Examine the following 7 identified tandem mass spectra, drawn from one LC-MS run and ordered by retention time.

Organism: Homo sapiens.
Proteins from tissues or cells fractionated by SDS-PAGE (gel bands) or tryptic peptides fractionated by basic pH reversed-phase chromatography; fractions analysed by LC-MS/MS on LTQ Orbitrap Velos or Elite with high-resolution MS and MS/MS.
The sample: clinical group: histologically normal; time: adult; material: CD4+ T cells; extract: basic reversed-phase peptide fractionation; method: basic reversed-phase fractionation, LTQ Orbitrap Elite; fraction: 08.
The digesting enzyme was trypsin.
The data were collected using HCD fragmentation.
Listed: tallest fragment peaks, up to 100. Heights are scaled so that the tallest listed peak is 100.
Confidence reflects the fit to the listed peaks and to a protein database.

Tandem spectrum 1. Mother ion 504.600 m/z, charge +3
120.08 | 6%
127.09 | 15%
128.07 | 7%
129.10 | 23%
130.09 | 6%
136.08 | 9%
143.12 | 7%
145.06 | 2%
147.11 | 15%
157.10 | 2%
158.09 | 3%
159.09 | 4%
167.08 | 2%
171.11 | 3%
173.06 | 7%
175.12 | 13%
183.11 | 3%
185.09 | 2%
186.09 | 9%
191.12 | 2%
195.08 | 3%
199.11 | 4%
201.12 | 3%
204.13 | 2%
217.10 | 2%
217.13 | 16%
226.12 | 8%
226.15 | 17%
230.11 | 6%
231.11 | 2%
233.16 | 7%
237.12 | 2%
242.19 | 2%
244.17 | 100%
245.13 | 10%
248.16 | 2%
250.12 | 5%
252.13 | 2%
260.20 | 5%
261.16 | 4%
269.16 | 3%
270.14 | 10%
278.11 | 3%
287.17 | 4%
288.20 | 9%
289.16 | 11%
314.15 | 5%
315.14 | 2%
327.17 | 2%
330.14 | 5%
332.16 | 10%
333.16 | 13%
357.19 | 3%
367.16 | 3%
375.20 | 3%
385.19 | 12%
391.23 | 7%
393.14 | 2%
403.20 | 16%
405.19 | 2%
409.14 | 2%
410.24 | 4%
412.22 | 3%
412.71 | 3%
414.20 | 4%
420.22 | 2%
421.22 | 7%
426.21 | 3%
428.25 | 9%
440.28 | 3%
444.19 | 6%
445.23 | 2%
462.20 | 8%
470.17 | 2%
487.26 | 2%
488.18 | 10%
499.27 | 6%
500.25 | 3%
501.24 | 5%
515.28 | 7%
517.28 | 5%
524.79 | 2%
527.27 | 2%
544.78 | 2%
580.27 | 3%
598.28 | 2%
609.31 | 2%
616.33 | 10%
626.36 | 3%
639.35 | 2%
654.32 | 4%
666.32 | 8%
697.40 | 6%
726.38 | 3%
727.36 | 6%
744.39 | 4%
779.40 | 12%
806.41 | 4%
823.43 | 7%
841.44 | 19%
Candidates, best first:
- PFSAPK(carb)PQTSPSPK (confidence 99%)
Modifications: carbamylation on K6 | Chemical formula: C68H106N18O21 | Intensity explained: 54% | Neutral mass: 1510.778 Da | Order taken from the database: P1-F2, P11-S12
Annotated peaks: 120.08 [immonium F], 129.10 [y1-18], 130.09 [y1-17], 147.11 [y1], 157.10 [y3-18(2+)], 167.08 [internal SP-18], 185.09 [internal SP], 217.13 [a2], 226.12 [internal PQ], 226.15 [y2-18], 230.11 [internal QT], 244.17 [y2], 245.13 [b2], 269.16 [internal PK(carb)], 314.15 [b3-18], 327.17 [internal PQT], 332.16 [b3], 375.20 [a4], 385.19 [b4-18], 403.20 [b4], 410.24 [y4-18], 412.22 [y8-18(2+)], 412.71 [y8-17(2+)], 414.20 [internal PQTS], 421.22 [y8(2+)], 428.25 [y4], 500.25 [b5], 515.28 [y5], 598.28 [internal PQTSPS], 616.33 [y6], 654.32 [b6-17], 726.38 [y7-18], 727.36 [y7-17], 744.39 [y7], 823.43 [y8-18], 841.44 [y8]

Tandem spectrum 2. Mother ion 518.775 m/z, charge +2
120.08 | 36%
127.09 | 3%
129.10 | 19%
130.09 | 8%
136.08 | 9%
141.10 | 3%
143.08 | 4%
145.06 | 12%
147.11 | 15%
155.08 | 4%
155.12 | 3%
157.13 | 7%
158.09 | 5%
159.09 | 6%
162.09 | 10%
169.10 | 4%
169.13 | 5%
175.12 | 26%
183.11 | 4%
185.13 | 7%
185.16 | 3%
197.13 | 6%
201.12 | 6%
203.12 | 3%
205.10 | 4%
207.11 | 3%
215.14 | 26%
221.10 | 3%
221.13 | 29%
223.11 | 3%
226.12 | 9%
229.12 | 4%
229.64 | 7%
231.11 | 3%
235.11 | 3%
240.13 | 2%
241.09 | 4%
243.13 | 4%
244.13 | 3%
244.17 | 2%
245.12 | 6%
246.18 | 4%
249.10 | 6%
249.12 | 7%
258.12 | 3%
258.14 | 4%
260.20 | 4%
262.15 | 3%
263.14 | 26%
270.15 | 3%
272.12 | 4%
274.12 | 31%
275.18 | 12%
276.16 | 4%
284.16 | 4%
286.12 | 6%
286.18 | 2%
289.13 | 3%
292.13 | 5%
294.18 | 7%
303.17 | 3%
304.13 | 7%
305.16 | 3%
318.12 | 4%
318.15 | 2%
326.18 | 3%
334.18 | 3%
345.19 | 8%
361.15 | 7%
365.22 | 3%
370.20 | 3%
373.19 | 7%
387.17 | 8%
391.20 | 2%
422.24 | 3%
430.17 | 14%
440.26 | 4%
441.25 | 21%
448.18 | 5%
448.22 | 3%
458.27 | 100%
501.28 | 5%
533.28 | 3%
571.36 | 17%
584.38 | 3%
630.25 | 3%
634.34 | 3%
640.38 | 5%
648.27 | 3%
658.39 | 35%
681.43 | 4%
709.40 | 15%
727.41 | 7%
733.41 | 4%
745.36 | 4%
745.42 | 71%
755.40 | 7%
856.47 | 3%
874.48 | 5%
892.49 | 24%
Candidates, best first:
- (carb)-TFSSIPVSR (confidence 99%)
Modifications: carbamylation on the N-terminus | Chemical formula: C45H73N13O15 | Intensity explained: 55% | Neutral mass: 1035.535 Da | Order taken from the database: P6-V7
Annotated peaks: 120.08 [immonium F], 145.06 [b1], 158.09 [y1-17], 169.13 [internal PV-28], 175.12 [y1], 183.11 [internal SI-18], 197.13 [internal PV], 201.12 [internal SI], 207.11 [internal FS-28], 221.13 [y4-17(2+)], 229.64 [y4(2+)], 235.11 [internal FS], 245.12 [y2-17], 262.15 [y2], 274.12 [b2-18], 284.16 [internal PVS], 292.13 [b2], 361.15 [b3-18], 440.26 [y4-18], 441.25 [y4-17], 448.18 [b4-18], 458.27 [y4], 571.36 [y5], 640.38 [y6-18], 658.39 [y6], 727.41 [y7-18], 745.42 [y7], 874.48 [y8-18], 892.49 [y8]

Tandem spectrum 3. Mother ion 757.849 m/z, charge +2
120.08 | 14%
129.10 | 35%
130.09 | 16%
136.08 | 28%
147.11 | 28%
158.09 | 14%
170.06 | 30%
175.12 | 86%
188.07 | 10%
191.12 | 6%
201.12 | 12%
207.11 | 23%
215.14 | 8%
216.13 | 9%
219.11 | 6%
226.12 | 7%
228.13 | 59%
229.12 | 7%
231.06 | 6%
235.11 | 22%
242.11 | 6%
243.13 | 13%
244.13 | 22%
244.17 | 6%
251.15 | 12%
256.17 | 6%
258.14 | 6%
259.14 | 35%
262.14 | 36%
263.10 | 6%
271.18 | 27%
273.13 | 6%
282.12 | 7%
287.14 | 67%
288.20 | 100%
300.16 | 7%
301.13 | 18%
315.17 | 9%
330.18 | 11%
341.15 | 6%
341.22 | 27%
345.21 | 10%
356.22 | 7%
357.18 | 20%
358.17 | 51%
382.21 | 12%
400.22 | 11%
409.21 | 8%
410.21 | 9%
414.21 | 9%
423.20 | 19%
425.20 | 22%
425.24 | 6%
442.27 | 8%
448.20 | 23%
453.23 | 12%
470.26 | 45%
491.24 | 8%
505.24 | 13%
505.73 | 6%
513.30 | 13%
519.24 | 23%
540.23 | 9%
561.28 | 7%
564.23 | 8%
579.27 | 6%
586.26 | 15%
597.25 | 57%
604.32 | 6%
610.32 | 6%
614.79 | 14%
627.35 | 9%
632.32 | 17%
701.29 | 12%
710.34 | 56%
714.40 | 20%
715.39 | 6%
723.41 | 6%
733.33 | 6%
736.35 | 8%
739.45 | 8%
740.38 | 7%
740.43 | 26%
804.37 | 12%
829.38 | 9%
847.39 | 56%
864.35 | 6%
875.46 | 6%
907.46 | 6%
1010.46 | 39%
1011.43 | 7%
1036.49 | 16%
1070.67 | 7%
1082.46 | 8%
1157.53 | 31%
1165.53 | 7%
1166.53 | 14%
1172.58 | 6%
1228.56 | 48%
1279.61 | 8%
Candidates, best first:
- (carb)-SGVAFYHLGDYDK (confidence 99%)
Modifications: carbamylation on the N-terminus | Chemical formula: C69H95N17O22 | Intensity explained: 49% | Neutral mass: 1513.683 Da | Order taken from the database: S1-G2
Annotated peaks: 120.08 [immonium F], 129.10 [y1-18], 130.09 [y1-17], 136.08 [immonium Y], 147.11 [y1], 170.06 [b2-18], 188.07 [b2], 228.13 [internal GVA], 244.13 [y2-18], 259.14 [a3], 262.14 [y2], 287.14 [b3], 358.17 [b4], 414.21 [internal YHL], 423.20 [internal HLGD], 425.20 [y3], 448.20 [internal FYH], 505.24 [b5], 505.73 [y8(2+)], 519.24 [internal AFYH], 540.23 [y4], 561.28 [internal FYHL], 579.27 [y9(2+)], 597.25 [y5], 614.79 [y10(2+)], 710.34 [y6], 829.38 [y7-18], 847.39 [y7], 1010.46 [y8], 1157.53 [y9], 1228.56 [y10]

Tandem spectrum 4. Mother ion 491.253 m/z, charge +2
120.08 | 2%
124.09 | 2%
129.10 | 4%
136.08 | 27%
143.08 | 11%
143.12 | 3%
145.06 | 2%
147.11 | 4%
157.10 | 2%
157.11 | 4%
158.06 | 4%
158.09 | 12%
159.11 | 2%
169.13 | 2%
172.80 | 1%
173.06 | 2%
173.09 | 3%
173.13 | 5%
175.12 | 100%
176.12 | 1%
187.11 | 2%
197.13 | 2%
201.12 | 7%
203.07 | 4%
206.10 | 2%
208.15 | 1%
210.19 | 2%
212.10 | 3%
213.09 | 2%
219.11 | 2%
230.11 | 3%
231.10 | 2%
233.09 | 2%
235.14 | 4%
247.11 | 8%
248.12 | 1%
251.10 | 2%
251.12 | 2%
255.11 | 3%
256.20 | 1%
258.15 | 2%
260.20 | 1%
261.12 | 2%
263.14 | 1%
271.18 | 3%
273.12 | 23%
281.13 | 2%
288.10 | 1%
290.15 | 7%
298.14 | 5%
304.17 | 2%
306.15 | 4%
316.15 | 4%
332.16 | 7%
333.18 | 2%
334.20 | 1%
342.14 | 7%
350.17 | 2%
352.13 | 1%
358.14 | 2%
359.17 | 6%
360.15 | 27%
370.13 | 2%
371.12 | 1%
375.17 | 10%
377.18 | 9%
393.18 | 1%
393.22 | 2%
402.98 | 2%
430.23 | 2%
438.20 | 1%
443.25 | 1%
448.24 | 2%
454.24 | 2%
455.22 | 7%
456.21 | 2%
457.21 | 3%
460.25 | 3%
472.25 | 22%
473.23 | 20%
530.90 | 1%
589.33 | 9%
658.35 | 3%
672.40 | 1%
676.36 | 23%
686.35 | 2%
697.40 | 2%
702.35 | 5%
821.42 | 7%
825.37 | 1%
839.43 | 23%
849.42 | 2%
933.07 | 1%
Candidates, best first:
- (carb)-VYSVLSDR (confidence 99%)
Modifications: carbamylation on the N-terminus | Chemical formula: C42H68N12O15 | Intensity explained: 73% | Neutral mass: 980.491 Da | Order taken from the database: V4-L5
Annotated peaks: 136.08 [immonium Y], 143.08 [b1], 157.11 [y1-18], 158.09 [y1-17], 159.11 [internal SV-28], 173.13 [internal LS-28], 175.12 [y1], 187.11 [internal SV], 201.12 [internal LS], 203.07 [internal SD], 233.09 [internal YS-18], 251.10 [internal YS], 273.12 [y2-17], 290.15 [y2], 298.14 [internal LSD-18], 306.15 [b2], 316.15 [internal LSD], 332.16 [internal YSV-18], 350.17 [internal YSV], 359.17 [y3-18], 360.15 [y3-17], 375.17 [b3-18], 377.18 [y3], 393.18 [b3], 472.25 [y4-18], 473.23 [y4-17], 589.33 [y5], 658.35 [y6-18], 676.36 [y6], 821.42 [y7-18], 839.43 [y7]

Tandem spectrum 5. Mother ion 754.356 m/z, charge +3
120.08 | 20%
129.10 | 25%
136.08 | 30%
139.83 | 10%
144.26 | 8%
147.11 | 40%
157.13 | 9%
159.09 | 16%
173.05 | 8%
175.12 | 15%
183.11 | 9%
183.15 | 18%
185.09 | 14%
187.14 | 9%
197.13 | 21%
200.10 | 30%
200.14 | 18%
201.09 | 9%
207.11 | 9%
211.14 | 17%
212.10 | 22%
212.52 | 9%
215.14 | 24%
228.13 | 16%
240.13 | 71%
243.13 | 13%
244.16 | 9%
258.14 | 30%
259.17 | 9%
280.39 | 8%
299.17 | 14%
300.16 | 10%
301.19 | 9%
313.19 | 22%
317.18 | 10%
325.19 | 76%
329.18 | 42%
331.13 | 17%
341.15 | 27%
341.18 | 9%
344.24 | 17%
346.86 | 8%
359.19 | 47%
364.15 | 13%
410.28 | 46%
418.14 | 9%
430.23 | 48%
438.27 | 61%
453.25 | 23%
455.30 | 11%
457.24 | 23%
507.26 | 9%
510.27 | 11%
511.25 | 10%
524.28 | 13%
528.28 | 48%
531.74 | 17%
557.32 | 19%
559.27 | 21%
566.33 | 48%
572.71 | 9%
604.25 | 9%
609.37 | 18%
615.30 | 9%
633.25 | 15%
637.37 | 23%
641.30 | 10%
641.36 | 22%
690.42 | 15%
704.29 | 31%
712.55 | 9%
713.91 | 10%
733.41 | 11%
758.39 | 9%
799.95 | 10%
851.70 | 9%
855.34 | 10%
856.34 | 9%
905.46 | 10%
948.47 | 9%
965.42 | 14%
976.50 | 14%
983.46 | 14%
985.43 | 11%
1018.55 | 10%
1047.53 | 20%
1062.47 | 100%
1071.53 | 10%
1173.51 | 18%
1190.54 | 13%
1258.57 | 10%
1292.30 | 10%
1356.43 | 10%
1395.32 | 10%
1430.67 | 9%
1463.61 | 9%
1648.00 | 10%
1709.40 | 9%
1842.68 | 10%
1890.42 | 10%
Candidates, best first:
- (carb)-TLAQAMLNNAQPDQYEAPDK (confidence 99%)
Modifications: carbamylation on the N-terminus | Chemical formula: C95H149N27O35S | Intensity explained: 41% | Neutral mass: 2260.046 Da | Order taken from the database: T1-L2, M6-A10, D13-Y15, P18-D19
Annotated peaks: 129.10 [y1-18], 136.08 [immonium Y], 147.11 [y1], 240.13 [b2-18], 258.14 [b2], 301.19 [a3], 313.19 [internal LAQ], 329.18 [b3], 341.15 [internal QPD], 341.18 [y3-18], 359.19 [y3], 364.15 [internal YEA], 430.23 [y4], 457.24 [b4], 510.27 [b5-18], 511.25 [b5-17], 528.28 [b5], 531.74 [y9(2+)], 559.27 [y5], 633.25 [internal PDQYE], 641.30 [b6-18], 704.29 [internal PDQYEA], 965.42 [y8], 983.46 [b9-17], 1062.47 [y9], 1071.53 [b10], 1173.51 [y10-17], 1190.54 [y10]

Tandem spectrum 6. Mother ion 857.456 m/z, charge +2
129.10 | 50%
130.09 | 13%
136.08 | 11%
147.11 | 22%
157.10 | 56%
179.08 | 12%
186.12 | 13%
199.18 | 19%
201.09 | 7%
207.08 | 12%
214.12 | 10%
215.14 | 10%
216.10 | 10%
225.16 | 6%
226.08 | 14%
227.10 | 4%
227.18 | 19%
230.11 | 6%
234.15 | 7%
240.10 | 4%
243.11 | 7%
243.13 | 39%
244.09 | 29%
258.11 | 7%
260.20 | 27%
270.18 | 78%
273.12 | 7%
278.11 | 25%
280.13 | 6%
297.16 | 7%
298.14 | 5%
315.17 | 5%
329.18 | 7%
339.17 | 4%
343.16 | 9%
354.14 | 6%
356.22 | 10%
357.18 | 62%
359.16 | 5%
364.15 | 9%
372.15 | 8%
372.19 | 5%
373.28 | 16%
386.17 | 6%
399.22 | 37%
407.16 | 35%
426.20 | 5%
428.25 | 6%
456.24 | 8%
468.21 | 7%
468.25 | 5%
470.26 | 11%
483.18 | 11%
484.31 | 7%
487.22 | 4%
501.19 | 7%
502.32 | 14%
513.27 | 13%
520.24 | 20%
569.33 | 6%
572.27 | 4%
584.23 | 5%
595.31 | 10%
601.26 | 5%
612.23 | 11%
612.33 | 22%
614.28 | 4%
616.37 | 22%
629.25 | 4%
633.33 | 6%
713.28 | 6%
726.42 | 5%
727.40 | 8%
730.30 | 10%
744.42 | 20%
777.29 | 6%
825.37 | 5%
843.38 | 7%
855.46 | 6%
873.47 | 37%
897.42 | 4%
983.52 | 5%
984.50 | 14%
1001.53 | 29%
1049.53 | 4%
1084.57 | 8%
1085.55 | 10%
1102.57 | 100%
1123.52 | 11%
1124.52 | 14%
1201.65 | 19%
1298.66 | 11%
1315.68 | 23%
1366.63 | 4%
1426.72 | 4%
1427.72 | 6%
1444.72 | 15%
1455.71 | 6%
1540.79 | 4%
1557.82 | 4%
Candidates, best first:
- (carb)-LLENVTQEQNELLK (confidence 99%)
Modifications: carbamylation on the N-terminus | Chemical formula: C73H124N20O27 | Intensity explained: 76% | Neutral mass: 1712.897 Da | Order taken from the database: none
Annotated peaks: 129.10 [a1], 130.09 [y1-17], 147.11 [y1], 157.10 [b1], 186.12 [internal NV-28], 199.18 [internal LL-28], 214.12 [internal NV], 215.14 [internal LE-28], 216.10 [internal EN-28], 226.08 [internal EN-18], 227.18 [internal LL], 230.11 [internal TQ], 240.10 [internal QE-18], 243.11 [internal QN], 243.13 [internal LE], 244.09 [internal EN], 258.11 [internal QE], 260.20 [y2], 270.18 [b2], 297.16 [internal NVT-18], 315.17 [internal NVT], 329.18 [internal VTQ], 339.17 [internal LEN-18], 343.16 [internal ENV], 354.14 [internal EQN-18], 356.22 [internal ELL], 357.18 [internal LEN], 359.16 [internal TQE], 372.15 [internal EQN], 373.28 [y3], 386.17 [internal QEQ], 399.22 [b3], 456.24 [internal LENV], 470.26 [internal NELL], 484.31 [y4-18], 487.22 [internal TQEQ], 501.19 [internal EQNE], 502.32 [y4], 513.27 [b4], 595.31 [b5-17], 612.33 [b5], 616.37 [y5], 726.42 [y6-18], 727.40 [y6-17], 744.42 [y6], 855.46 [y7-18], 873.47 [y7], 983.52 [y8-18], 984.50 [y8-17], 1001.53 [y8], 1084.57 [y9-18], 1085.55 [y9-17], 1102.57 [y9], 1201.65 [y10], 1298.66 [y11-17], 1315.68 [y11], 1426.72 [y12-18], 1427.72 [y12-18 iso1], 1444.72 [y12], 1540.79 [y13-17], 1557.82 [y13]

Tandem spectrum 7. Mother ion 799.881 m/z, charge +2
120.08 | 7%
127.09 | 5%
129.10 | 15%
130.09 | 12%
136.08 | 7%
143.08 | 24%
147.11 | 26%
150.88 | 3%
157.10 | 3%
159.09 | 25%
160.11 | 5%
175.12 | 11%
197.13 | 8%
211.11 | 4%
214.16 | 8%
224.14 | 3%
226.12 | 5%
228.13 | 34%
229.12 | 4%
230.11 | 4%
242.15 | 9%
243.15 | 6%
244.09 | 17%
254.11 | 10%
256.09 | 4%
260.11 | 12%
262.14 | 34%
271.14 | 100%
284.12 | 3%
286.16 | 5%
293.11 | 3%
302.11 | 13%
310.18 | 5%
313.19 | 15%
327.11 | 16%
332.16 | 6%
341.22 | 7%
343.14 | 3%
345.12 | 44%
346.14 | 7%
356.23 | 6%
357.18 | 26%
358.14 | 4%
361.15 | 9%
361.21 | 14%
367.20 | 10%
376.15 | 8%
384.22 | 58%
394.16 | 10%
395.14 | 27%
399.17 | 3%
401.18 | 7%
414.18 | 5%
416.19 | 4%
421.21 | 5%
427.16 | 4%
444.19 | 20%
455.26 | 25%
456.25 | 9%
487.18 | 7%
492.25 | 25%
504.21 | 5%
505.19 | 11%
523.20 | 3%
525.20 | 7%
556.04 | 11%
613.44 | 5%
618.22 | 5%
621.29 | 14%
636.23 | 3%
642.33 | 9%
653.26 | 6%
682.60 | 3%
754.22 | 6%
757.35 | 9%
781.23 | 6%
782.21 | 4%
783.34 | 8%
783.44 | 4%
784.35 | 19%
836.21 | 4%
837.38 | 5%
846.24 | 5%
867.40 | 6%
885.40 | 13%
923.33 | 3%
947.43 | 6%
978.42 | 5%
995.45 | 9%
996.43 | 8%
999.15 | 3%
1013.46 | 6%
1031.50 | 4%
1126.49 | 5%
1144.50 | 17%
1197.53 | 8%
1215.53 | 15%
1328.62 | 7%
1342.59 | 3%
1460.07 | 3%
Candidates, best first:
- (carb)-VQLAMQTYEMVDK (confidence 99%)
Modifications: carbamylation on the N-terminus | Chemical formula: C68H111N17O23S2 | Intensity explained: 54% | Neutral mass: 1597.747 Da | Order taken from the database: none
Annotated peaks: 129.10 [y1-18], 130.09 [y1-17], 136.08 [immonium Y], 143.08 [b1], 147.11 [y1], 214.16 [internal QL-28], 230.11 [internal QT], 242.15 [internal QL], 243.15 [a2], 254.11 [b2-17], 260.11 [internal MQ], 262.14 [y2], 271.14 [b2], 293.11 [internal YE], 313.19 [internal QLA], 343.14 [internal MQT-18], 346.14 [internal MVD], 356.23 [a3], 361.15 [internal MQT], 361.21 [y3], 367.20 [b3-17], 376.15 [internal TYE-18], 384.22 [b3], 394.16 [internal TYE], 455.26 [b4], 492.25 [y4], 525.20 [internal TYEM], 621.29 [y5], 784.35 [y6], 867.40 [y7-18], 885.40 [y7], 995.45 [y8-18], 996.43 [y8-17], 1013.46 [y8], 1126.49 [y9-18], 1144.50 [y9], 1197.53 [y10-18], 1215.53 [y10], 1328.62 [y11]